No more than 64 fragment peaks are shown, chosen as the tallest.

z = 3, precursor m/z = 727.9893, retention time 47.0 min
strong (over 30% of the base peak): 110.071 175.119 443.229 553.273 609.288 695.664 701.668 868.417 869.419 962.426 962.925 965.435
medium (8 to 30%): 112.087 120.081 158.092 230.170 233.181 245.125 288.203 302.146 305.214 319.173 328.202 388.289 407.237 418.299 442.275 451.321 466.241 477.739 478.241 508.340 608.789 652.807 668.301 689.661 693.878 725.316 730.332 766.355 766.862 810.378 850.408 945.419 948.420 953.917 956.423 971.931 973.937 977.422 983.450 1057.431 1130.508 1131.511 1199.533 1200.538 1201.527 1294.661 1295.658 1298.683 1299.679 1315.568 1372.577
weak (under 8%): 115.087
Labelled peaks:
110.071  imm. H
112.087  imm. R-NH3
120.081  imm. F
158.092  y1-NH3
175.119  y1
245.125  y2-NH3
302.146  y3-NH3
305.214  whole tag
319.173  y3
328.202  b3^2
442.275  b1
443.229  b5^2
466.241  y4
477.739  b6-H3PO4^2
478.241  b6-H3PO4^2+i
553.273  y5
608.789  b8-H3PO4^2
668.301  y6
766.355  b11-H3PO4^2
766.862  b11-H3PO4^2+i
850.408  y8-H2O
868.417  y8
869.419  y8+i
965.435  y9-H2O
983.450  y9
1130.508  y10
Top candidate: (+304.21)-HGRDDS(+79.97)FDSLDSFGSR
Confidence: confident, 99%
Modified residues: a TMTpro tag on the N-terminus and phosphorylation on S6 | Error: +0.5 ppm | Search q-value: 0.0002 | Protein match: LIM and calponin homology domains-containing protein 1 (LIMCH1, Q9UPQ0) | Location: 196-211 | Protein's organism: Homo sapiens | Neutral mass: 2180.946 Da | Residues the ladder does not order: G2-R3, S9-L10, G14-S15

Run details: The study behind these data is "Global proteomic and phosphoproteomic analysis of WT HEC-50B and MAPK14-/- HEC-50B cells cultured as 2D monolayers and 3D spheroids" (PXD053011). The origin of the sample is Homo sapiens. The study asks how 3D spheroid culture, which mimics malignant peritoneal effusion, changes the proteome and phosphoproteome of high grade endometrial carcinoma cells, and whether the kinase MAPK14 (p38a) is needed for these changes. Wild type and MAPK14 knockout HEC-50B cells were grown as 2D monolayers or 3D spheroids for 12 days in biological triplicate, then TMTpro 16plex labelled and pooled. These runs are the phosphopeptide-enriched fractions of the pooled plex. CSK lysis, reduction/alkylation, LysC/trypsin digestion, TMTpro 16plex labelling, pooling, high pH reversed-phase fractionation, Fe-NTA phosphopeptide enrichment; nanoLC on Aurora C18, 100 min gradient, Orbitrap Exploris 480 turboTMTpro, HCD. The sample: strain: HEC-50B; material: cells; time: 12 days culture; extract: phosphopeptides (Fe-NTA enrichment); mixed conditions: wild type and MAPK14 knockout, 2D monolayer and 3D spheroid; fraction: 4. Enzyme: trypsin. Fragmentation: HCD; instrument: Orbitrap Exploris 480.